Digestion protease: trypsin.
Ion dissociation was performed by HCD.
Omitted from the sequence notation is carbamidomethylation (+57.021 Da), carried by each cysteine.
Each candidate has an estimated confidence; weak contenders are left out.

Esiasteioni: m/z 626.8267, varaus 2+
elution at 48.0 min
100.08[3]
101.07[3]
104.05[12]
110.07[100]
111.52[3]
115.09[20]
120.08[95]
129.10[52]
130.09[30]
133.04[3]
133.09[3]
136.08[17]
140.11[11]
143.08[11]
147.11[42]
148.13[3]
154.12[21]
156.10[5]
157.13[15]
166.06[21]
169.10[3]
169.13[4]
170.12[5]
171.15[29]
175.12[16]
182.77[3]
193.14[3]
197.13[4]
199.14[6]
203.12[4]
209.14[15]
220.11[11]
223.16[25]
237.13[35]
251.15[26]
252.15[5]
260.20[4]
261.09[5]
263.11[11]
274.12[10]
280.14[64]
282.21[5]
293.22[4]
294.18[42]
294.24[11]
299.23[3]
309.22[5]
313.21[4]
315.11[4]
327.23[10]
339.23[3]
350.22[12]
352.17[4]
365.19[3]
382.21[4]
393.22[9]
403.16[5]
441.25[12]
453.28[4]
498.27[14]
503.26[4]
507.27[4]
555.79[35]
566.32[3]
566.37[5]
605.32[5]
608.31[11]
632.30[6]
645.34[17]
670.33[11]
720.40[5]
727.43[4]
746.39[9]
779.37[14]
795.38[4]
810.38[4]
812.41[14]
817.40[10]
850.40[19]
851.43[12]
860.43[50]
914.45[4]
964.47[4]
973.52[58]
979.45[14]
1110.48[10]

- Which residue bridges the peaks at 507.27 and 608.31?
  Spacing 101.04 -> threonine (T), residue mass 101.05.

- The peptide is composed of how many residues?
  Residue count: 10.

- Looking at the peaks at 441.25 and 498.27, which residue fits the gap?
  A difference of 57.02 is observed; it matches glycine (G), residue mass 57.02.

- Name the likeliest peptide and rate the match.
  [+43.0058]-VHLNTFGFFK
ID confidence: probable

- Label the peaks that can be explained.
  Imm-H: 110.07
a1+: 115.09
Imm-F: 120.08
y1-H2O+: 129.10
y1-NH3+: 130.09
b1+: 143.08
y1+: 147.11
int(HL-CO): 223.16
int(HL): 251.15
a2+: 252.15
b2+: 280.14
y2+: 294.18
int(FGF): 352.17
int(HLN): 365.19
b3+: 393.22
y3+: 441.25
y4+: 498.27
b4+: 507.27
y9++: 555.79
b5+: 608.31
y5+: 645.34
y6+: 746.39
b7-NH3+: 795.38
b7+: 812.41
y7+: 860.43
y8+: 973.52

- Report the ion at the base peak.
  The peak at m/z 110.07 belongs to Imm-H, i.e. the immonium ion of histidine.

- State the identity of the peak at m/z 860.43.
  You are looking at y7+ at m/z 860.43, which corresponds to the last 7 residues (NTFGFFK), charge 1+.

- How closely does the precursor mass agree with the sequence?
  Error -1.0 ppm vs. calculated m/z 626.8273.

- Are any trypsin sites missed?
  It has none.